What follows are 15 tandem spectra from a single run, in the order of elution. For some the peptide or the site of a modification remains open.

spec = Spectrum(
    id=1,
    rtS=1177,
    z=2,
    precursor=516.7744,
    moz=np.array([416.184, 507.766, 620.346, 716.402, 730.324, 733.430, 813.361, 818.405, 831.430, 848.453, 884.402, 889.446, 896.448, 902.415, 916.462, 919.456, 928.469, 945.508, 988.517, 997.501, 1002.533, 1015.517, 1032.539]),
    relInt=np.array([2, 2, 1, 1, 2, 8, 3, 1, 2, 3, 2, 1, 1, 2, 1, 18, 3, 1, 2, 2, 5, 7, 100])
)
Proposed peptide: SPDTSRRTL, probability 0.90
Peak identities: y6+ (733.43) | y7+ (848.45) | y8+ (945.51) | y6-NH3+ (716.40) | y7-NH3+ (831.43) | y8-NH3+ (928.47) | parent-H2O++ (507.77) | parent+ (1032.54)

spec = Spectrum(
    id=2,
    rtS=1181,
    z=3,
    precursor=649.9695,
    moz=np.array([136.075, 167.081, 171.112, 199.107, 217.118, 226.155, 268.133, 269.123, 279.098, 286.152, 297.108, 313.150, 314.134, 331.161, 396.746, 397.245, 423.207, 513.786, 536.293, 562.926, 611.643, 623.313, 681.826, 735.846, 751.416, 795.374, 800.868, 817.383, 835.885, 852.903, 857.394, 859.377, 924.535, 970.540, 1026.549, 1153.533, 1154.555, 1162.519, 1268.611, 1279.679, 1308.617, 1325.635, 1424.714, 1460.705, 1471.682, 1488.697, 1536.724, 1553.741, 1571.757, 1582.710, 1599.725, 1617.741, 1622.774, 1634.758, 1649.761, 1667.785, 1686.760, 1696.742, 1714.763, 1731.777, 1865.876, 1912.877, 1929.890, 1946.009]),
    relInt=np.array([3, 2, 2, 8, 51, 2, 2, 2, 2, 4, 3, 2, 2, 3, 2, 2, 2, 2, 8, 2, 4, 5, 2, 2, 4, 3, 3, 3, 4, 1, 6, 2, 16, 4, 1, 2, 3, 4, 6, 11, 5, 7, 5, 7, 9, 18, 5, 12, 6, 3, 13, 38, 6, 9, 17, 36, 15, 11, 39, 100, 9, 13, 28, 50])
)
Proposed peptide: ERHLSKM[+15.9949]QQNGYENPT, probability 0.99
Peak identities: y2+ (217.12) | y3+ (331.16) | b2+ (286.15) | b3+ (423.21) | b4+ (536.29) | b6+ (751.42) | b9+ (1154.56) | b10+ (1268.61) | b11+ (1325.64) | b12+ (1488.70) | b13+ (1617.74) | b14+ (1731.78) | y2-H2O+ (199.11) | y3-H2O+ (313.15) | y3-NH3+ (314.13) | b2-NH3+ (269.12) | b11-NH3+ (1308.62) | b12-NH3+ (1471.68) | b12-H2O++ (735.85) | b13-CH4SO+ (1553.74) | b13-H2O+ (1599.73) | b13-NH3++ (800.87) | b14-CH4SO+ (1667.79) | b14-NH3+ (1714.76) | b14-H2O++ (857.39) | a12+ (1460.71) | imm. Y (136.08)

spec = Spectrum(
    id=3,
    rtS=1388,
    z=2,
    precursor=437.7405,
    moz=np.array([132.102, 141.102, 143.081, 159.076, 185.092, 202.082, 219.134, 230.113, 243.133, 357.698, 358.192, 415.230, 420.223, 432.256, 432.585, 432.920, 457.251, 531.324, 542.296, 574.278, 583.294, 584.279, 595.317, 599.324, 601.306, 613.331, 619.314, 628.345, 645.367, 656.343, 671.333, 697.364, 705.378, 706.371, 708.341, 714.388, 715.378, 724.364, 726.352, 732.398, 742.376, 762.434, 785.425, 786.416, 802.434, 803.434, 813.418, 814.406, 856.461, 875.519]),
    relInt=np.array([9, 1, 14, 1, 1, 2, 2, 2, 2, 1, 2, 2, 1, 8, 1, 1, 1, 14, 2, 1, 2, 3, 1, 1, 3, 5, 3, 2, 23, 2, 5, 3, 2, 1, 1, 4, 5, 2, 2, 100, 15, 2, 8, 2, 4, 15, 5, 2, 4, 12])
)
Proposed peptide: AASNVRGSL, probability 0.99
Peak identities: y1+ (132.10) | y2+ (219.13) | y4+ (432.26) | y5+ (531.32) | y6+ (645.37) | y7+ (732.40) | y8+ (803.43) | b2+ (143.08) | b3+ (230.11) | b6+ (599.32) | b7+ (656.34) | y4-NH3+ (415.23) | y6-NH3+ (628.35) | y7-H2O+ (714.39) | y7-NH3+ (715.38) | y7-H2O++ (357.70) | y7-NH3++ (358.19) | y8-H2O+ (785.43) | y8-NH3+ (786.42) | b8-NH3+ (726.35) | internal AS (159.08) | internal SN (202.08) | internal SNVR (457.25)

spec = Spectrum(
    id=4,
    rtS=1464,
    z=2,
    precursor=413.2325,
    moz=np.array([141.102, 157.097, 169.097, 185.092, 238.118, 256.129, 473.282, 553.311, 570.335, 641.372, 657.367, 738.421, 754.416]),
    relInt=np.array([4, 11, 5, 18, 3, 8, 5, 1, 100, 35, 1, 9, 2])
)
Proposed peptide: SPAPGRLGA, probability 0.70 or SPAPQGRL, probability 0.25
More than one sequence is compatible with the scan.
Peak identities (top candidate): y5+ (473.28) | y6+ (570.34) | y7+ (641.37) | y8+ (738.42) | b2+ (185.09) | b3+ (256.13) | y6-NH3+ (553.31) | b3-H2O+ (238.12) | a2+ (157.10) | internal PA-CO (141.10) | internal PA (169.10)

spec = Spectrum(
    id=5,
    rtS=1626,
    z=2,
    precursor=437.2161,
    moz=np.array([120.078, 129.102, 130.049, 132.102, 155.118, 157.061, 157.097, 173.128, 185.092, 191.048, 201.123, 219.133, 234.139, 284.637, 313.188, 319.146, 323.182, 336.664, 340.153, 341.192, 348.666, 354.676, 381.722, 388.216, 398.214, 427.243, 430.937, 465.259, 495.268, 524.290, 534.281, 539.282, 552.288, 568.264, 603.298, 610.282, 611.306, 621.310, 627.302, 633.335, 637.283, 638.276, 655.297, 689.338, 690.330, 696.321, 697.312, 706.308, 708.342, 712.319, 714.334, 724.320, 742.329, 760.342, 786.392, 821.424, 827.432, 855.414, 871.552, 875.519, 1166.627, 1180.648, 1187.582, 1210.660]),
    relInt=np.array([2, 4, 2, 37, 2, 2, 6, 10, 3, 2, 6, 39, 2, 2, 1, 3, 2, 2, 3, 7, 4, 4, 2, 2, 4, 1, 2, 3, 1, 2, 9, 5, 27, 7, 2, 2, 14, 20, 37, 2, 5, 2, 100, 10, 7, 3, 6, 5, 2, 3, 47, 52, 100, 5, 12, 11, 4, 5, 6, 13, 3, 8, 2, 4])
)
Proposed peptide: SPRGPGCSL, probability 0.99
Peak identities: y1+ (132.10) | y2+ (219.13) | y7+ (689.34) | y8+ (786.39) | b2+ (185.09) | b3+ (341.19) | b4+ (398.21) | b5+ (495.27) | b6+ (552.29) | b7+ (655.30) | b8+ (742.33) | y2-H2O+ (201.12) | b3-H2O+ (323.18) | b6-H2O+ (534.28) | b7-H2O+ (637.28) | b7-NH3+ (638.28) | b7-H2O++ (319.15) | b8-H2O+ (724.32) | a2+ (157.10) | a6+ (524.29) | a7+ (627.30) | a8+ (714.33) | internal CS (191.05) | internal PRGPG (465.26) | internal PRGPGC (568.26)

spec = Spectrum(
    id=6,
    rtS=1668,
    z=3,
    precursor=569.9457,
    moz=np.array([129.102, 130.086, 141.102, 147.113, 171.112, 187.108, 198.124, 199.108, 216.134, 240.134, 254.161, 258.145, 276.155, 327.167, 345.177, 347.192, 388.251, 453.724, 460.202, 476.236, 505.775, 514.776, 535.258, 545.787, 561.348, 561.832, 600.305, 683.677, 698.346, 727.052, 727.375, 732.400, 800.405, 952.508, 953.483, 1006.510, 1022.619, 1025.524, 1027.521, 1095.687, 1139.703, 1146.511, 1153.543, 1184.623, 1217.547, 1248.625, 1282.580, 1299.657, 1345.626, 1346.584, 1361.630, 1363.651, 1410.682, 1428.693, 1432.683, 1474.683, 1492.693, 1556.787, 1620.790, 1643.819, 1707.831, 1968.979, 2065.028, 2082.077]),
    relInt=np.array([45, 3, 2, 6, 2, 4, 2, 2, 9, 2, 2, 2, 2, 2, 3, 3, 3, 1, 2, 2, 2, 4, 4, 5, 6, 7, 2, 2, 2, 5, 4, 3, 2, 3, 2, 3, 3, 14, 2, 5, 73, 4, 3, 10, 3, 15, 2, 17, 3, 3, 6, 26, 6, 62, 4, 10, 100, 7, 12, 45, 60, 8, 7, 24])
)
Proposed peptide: SKEDIERM[+15.9949]VQEAEK, probability 0.99
Peak identities: y1+ (147.11) | y2+ (276.16) | y3+ (347.19) | y4+ (476.24) | y10+ (1248.63) | y11+ (1363.65) | y12+ (1492.69) | y13+ (1620.79) | b2+ (216.13) | b3+ (345.18) | b4+ (460.20) | b11+ (1361.63) | b12+ (1432.68) | y1-H2O+ (129.10) | y1-NH3+ (130.09) | y2-H2O+ (258.15) | y10-CH4SO+ (1184.62) | y11-CH4SO+ (1299.66) | y12-CH4SO+ (1428.69) | y12-H2O+ (1474.68) | y13-CH4SO+ (1556.79) | b2-H2O+ (198.12) | b2-NH3+ (199.11) | b3-H2O+ (327.17) | parent+ (1707.83)

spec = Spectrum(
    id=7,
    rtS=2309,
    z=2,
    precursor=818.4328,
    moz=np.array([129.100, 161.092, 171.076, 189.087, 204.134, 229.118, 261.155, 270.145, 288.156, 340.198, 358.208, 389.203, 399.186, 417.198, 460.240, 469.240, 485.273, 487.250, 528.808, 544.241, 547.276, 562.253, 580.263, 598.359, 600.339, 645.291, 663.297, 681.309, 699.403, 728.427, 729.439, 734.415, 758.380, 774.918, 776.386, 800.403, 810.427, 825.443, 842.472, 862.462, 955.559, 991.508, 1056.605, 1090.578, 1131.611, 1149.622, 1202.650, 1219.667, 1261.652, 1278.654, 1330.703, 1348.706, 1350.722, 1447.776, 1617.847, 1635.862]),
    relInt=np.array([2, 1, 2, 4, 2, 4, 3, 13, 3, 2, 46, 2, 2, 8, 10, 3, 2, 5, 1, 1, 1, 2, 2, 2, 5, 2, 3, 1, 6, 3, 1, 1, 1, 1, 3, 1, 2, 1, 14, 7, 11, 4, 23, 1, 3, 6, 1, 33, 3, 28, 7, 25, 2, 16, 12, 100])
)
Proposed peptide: STVEYTLNKLEPGGK, probability 0.99
Peak identities: y2+ (204.13) | y3+ (261.16) | y4+ (358.21) | y5+ (487.25) | y6+ (600.34) | y7+ (728.43) | y8+ (842.47) | y9+ (955.56) | y10+ (1056.61) | y10++ (528.81) | y11+ (1219.67) | y12+ (1348.71) | y13+ (1447.78) | y14++ (774.92) | b2+ (189.09) | b3+ (288.16) | b4+ (417.20) | b5+ (580.26) | b6+ (681.31) | b10+ (1149.62) | b11+ (1278.65) | y4-H2O+ (340.20) | y5-H2O+ (469.24) | y8-NH3+ (825.44) | y11-NH3+ (1202.65) | y12-H2O+ (1330.70) | b2-H2O+ (171.08) | b3-H2O+ (270.15) | b4-H2O+ (399.19) | b5-H2O+ (562.25) | b6-H2O+ (663.30) | b7-H2O+ (776.39) | b10-H2O+ (1131.61) | a2+ (161.09) | a4+ (389.20) | parent+ (1635.86) | internal VE (229.12) | internal NKLE (485.27)

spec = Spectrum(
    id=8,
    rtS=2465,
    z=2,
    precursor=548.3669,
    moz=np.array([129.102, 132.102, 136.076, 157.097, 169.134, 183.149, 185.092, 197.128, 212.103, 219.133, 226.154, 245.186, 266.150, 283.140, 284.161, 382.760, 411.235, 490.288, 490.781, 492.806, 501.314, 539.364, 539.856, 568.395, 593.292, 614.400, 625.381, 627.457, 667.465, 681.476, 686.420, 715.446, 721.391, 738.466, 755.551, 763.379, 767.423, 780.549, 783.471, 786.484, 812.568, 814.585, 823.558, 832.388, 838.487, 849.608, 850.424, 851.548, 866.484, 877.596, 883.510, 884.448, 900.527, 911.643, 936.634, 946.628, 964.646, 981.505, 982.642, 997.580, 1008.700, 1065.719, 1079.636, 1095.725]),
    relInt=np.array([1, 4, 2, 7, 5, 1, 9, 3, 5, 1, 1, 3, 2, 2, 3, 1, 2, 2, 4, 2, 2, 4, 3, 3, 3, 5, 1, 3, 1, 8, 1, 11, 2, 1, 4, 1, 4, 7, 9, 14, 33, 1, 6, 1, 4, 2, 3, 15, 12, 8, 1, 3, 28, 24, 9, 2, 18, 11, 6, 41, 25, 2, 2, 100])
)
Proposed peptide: SPVGKRLLLL, probability 0.99
Peak identities: y1+ (132.10) | y2+ (245.19) | y5+ (627.46) | y6+ (755.55) | y7+ (812.57) | y8+ (911.64) | y9+ (1008.70) | b2+ (185.09) | b3+ (284.16) | b6+ (625.38) | b7+ (738.47) | b8+ (851.55) | b9+ (964.65) | b3-H2O+ (266.15) | b9-H2O+ (946.63) | a2+ (157.10) | a8+ (823.56) | a9+ (936.63) | parent-H2O++ (539.36) | parent-NH3++ (539.86) | parent+ (1095.73)
Probably mixed in: VPNATIRNVL, charge 2, m/z 548.83; its peaks: b2+ (197.13) | y4+ (501.31) | y5+ (614.40) | y6+ (715.45) | y7+ (786.48) | b8+ (866.48) | y8+ (900.53) | y9+ (997.58)

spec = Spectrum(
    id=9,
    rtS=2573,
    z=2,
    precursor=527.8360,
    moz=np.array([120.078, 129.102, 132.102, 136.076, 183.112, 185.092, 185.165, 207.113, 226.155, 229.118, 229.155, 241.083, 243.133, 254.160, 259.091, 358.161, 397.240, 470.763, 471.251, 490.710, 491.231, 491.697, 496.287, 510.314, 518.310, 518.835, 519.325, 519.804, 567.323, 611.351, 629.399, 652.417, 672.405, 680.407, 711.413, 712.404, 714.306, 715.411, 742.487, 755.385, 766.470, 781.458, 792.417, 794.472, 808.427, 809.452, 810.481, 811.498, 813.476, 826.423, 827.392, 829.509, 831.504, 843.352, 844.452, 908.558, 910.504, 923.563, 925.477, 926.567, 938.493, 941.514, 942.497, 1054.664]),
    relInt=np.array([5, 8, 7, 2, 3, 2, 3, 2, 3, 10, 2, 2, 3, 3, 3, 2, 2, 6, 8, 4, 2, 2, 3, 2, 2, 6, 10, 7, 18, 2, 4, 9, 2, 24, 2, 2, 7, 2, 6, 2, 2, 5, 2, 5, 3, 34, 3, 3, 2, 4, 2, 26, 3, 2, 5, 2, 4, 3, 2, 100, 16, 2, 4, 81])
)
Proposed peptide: KPSLIRDLL, probability 0.98
Peak identities: y1+ (132.10) | y5+ (629.40) | y6+ (742.49) | y7+ (829.51) | y8+ (926.57) | b2+ (226.16) | b7+ (810.48) | b8+ (923.56) | y7-H2O+ (811.50) | y8-H2O+ (908.56) | parent-H2O++ (518.84) | parent-NH3++ (519.33) | parent+ (1054.66)

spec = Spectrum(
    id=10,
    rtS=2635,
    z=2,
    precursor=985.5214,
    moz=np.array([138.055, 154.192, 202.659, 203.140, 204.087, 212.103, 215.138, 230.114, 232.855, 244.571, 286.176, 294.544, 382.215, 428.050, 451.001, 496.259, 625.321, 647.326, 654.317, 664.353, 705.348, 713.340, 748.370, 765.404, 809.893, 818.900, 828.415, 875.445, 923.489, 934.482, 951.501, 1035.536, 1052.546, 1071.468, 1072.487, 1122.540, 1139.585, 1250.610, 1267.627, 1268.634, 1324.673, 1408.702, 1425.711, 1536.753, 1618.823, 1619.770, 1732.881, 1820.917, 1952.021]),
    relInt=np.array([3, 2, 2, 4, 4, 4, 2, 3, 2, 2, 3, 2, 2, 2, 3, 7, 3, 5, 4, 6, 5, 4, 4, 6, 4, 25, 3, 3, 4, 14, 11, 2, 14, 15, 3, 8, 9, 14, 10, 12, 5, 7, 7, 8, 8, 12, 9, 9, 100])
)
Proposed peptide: QPRNPATSVTSQGTQTLAL, probability 0.99
Peak identities: y2+ (203.14) | b3+ (382.22) | b4+ (496.26) | b6+ (664.35) | b7+ (765.40) | b9+ (951.50) | b10+ (1052.55) | b11+ (1139.59) | b12+ (1267.63) | b13+ (1324.67) | b14+ (1425.71) | b6-NH3+ (647.33) | b7-NH3+ (748.37) | b9-NH3+ (934.48) | b10-NH3+ (1035.54) | b11-NH3+ (1122.54) | b12-NH3+ (1250.61) | b12-H2O++ (625.32) | b13-NH3++ (654.32) | b14-NH3+ (1408.70) | b15-NH3+ (1536.75) | b16-H2O++ (818.90) | b17-H2O++ (875.45) | b18-H2O+ (1820.92) | internal NP (212.10) | internal TL (215.14) | internal TQ (230.11) | internal TLA (286.18) | b12+ M+1 (1268.63)

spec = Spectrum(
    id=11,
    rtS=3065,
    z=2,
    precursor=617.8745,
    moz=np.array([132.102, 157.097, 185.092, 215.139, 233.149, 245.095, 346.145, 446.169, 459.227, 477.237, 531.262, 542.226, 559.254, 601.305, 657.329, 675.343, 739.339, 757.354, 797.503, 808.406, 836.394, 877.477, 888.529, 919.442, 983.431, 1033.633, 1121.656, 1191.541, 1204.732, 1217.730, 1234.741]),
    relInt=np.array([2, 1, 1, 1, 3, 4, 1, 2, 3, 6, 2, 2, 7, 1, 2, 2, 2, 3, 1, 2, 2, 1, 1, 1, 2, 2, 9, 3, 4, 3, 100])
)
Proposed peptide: SPPRWPRLLL, probability 0.90
Peak identities: y1+ (132.10) | y6+ (797.50) | b2+ (185.09) | b7+ (877.48) | y8-NH3+ (1033.63) | a2+ (157.10) | parent+ (1234.74)

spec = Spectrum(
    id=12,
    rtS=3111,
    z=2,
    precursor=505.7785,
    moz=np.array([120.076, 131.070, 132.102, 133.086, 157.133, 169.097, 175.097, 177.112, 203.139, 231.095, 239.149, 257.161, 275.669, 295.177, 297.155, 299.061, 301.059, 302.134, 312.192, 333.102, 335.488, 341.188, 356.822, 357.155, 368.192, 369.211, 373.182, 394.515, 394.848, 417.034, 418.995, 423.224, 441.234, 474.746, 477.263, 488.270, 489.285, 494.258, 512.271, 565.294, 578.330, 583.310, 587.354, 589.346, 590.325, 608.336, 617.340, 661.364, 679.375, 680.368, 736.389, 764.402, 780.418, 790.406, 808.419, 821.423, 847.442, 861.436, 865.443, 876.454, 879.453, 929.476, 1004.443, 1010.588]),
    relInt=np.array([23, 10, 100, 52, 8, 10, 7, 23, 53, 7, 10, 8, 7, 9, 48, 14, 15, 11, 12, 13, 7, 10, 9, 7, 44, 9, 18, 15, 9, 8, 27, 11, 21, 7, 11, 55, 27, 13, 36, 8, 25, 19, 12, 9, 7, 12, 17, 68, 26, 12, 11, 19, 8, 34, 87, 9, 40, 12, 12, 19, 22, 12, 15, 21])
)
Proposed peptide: APAQPLTEAL, probability 0.98
Peak identities: y1+ (132.10) | y2+ (203.14) | b2+ (169.10) | b4+ (368.19) | b6+ (578.33) | b7+ (679.38) | b8+ (808.42) | b9+ (879.45) | b7-H2O+ (661.36) | b8-H2O+ (790.41) | internal PAQ (297.16) | internal TEA (302.13) | internal PLT (312.19) | internal PLTE (441.23) | internal PLTEA (512.27) | internal PAQPLT (608.34)

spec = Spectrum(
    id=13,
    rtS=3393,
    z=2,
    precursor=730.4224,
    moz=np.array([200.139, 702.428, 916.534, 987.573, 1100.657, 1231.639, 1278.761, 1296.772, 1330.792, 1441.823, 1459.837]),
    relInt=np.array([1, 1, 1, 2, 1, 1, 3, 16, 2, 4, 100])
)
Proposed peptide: ENVLAVIRNIRY, probability 0.60
Peak identities: y11+ (1330.79) | b11+ (1278.76) | y7-NH3+ (916.53) | y8-NH3+ (987.57) | y9-NH3+ (1100.66) | parent+ (1459.84)

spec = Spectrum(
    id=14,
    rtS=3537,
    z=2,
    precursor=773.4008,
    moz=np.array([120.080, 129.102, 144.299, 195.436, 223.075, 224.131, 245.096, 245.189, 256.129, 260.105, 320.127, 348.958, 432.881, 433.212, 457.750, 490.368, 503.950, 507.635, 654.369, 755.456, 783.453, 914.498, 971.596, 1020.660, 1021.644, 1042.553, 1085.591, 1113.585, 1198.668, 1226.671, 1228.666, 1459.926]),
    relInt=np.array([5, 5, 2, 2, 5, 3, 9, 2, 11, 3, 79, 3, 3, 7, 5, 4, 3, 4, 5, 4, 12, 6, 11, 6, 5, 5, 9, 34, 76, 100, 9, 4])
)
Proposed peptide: RMATPLLMQALPM[+15.9949]G, probability 0.90
Peak identities: y2+ (223.08) | y3+ (320.13) | y4+ (433.21) | b7+ (783.45) | b8+ (914.50) | b8++ (457.75) | b9+ (1042.55) | b10+ (1113.59) | b11+ (1226.67) | y3-CH4SO+ (256.13) | a7+ (755.46) | a10+ (1085.59) | internal PM[+15.9949] (245.10) | internal MQ (260.11)

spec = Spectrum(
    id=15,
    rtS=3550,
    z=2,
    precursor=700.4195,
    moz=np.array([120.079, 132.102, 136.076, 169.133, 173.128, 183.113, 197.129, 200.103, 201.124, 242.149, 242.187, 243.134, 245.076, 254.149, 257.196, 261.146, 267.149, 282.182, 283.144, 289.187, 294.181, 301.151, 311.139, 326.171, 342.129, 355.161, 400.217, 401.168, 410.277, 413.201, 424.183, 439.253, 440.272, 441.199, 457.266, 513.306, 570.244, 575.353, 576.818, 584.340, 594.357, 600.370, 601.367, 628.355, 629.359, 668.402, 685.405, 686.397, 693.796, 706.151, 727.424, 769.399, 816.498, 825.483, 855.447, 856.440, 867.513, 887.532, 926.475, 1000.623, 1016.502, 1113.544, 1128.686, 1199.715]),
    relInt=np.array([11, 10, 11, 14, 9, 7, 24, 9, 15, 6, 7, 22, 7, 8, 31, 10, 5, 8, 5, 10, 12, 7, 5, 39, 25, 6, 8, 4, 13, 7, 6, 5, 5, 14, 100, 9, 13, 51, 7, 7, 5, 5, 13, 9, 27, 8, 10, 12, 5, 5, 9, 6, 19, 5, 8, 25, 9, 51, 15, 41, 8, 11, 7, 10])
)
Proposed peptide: VTAQIALQPALKF, probability 0.99
Peak identities: y2+ (294.18) | y5+ (575.35) | y7+ (816.50) | y8+ (887.53) | y9+ (1000.62) | y10+ (1128.69) | y11+ (1199.72) | y11++ (600.37) | b2+ (201.12) | b4+ (400.22) | b5+ (513.31) | b6+ (584.34) | b8+ (825.48) | y6-NH3+ (686.40) | b2-H2O+ (183.11) | b3-H2O+ (254.15) | a2+ (173.13) | internal PAL (282.18) | internal TAQ (301.15) | internal PALK (410.28) | imm. F (120.08)

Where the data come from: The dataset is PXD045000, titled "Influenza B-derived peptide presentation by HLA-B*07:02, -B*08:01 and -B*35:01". Sample source (organism): Homo sapiens. The sample: strain: C1R.B*07:02; material: B-lymphoblastoid cells; genotype: transfected with HLA-B*07:02; treatment: uninfected; extract: HLA class I peptides immunopurified with W6/32 antibody; fraction: pool 7. Take into account that no protease digestion was applied to these peptides. MS used: Q Exactive.